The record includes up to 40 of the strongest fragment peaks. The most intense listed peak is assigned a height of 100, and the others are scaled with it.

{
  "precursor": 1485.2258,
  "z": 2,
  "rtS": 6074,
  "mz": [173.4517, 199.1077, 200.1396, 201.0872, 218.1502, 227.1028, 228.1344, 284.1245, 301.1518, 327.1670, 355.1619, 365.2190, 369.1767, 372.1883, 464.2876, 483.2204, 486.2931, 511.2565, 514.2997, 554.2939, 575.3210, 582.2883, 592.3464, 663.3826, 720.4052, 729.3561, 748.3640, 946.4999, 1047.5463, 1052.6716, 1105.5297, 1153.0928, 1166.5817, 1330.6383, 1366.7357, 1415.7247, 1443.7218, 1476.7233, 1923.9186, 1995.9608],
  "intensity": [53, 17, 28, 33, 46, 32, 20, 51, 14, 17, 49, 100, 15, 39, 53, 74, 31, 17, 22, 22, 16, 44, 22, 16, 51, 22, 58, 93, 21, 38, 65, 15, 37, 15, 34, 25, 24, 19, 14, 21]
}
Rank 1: AEVSYDNLGRPQISFNMTPEGAQVFAK
Confidence: very high
Next best: none found
Modifications: none
Molecular formula: C131H201N35O42S
Precursor mass error: -0.6 ppm
Bonds covered: 13 of 26
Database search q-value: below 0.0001
Protein: Protein translocase subunit SecD (secD, D5RBP1)
Position in protein: 135-161
Protein's organism: Fusobacterium nucleatum
Ions assigned: y2+ 218.1502, y3+ 365.2190, y4+ 464.2876, y5+ 592.3464, y6+ 663.3826, y7+ 720.4052, y9+ 946.4999, y10+ 1047.5463, y21++ 1153.0928, b2+ 201.0872, b10+ 1105.5297, b12+ 1330.6383, b13+ 1443.7218, y2-H2O+ 200.1396, y5-NH3+ 575.3210, b4-H2O+ 369.1767, a13+ 1415.7247, prec-NH3++ 1476.7233, internal-TP 199.1077, internal-PE 227.1028, internal-NL 228.1344, internal-PEG 284.1245, internal-PEGA 355.1619, internal-PEGAQ 483.2204, internal-PEGAQV 582.2883

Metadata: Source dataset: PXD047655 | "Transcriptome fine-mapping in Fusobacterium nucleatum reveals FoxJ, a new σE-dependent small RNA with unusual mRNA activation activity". The sample was prepared from Fusobacterium nucleatum subsp. nucleatum ATCC 23726. Conditions of this sample: strain: ATCC 23726; material: cells; genome: NZ_CP028109.1. Protease: trypsin. Setup: Orbitrap Fusion, HCD.